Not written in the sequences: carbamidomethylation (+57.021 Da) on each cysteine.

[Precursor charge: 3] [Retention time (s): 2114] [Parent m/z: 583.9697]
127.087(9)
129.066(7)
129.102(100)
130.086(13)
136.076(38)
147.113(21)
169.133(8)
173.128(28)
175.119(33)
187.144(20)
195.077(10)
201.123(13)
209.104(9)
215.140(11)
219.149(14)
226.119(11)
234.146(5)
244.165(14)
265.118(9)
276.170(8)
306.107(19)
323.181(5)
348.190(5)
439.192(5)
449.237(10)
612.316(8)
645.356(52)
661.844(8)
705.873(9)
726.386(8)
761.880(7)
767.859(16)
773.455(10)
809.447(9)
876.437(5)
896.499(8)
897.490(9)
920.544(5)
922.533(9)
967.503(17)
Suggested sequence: NPQAQQYFKPVTNSK (high, 99%)
Monoisotopic mass: 1748.8846 Da
Backbone bonds with an ion: 7 of 14
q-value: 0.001
Measured neutral mass: 1748.887 Da
Residues the ladder does not order: N1-Q3, A4-F8, P10-V11
Annotated peaks:
  129.102 y_1-H2O
  130.086 y_1-NH3
  136.076 Imm-Y
  147.113 y_1
  195.077 b_2-NH3
  234.146 y_2
  323.181 y_6 2+
  348.190 y_3
  449.237 y_4
  645.356 y_6
  661.844 y_11-NH3 2+
  705.873 y_12 2+
  773.455 y_7

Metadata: Species sampled: Dreissena polymorpha. Digested with trypsin. Instrument of acquisition: Q Exactive.